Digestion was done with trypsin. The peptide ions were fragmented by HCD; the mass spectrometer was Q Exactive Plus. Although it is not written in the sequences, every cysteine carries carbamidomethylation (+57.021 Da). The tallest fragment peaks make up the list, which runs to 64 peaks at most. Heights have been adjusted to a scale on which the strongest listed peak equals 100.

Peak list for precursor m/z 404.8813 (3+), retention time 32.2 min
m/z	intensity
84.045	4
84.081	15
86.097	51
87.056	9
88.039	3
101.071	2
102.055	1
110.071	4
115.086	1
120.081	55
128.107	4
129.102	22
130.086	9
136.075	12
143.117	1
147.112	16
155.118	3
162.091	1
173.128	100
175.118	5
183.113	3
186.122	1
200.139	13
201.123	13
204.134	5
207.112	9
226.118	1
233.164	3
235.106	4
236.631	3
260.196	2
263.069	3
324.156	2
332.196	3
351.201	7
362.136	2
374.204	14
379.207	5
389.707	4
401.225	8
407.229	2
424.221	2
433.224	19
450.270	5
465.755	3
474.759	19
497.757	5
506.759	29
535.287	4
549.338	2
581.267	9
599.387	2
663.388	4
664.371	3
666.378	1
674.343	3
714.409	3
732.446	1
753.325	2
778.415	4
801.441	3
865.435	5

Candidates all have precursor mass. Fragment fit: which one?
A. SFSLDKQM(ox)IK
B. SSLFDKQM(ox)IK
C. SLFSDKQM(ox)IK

C

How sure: 99%
Peaks accounted for: 173.128 a2 | 120.081 imm. F | 86.097 imm. L/I | 506.759 y8^2 | 129.102 y1-H2O | 474.759 y8-CH4SO^2 | 433.224 y7^2 | 147.112 y1 | 84.081 imm. K-NH3 | 201.123 b2 | 207.112 int(FS-CO) | 130.086 y1-NH3 | 401.225 y7-CH4SO^2 | 865.435 y7 | 497.757 y8-H2O^2 | 389.707 y6^2 | 535.287 y4 | 235.106 int(FS) | 84.045 imm. Q-NH3 | 663.388 y5 | 778.415 y6 | 714.409 y6-CH4SO | 801.441 y7-CH4SO | 332.196 y5^2 | 183.113 b2-H2O | 88.039 imm. D | 260.196 y2 | 101.071 imm. Q | 407.229 y3 | 424.221 y7-H2O^2 | 599.387 y5-CH4SO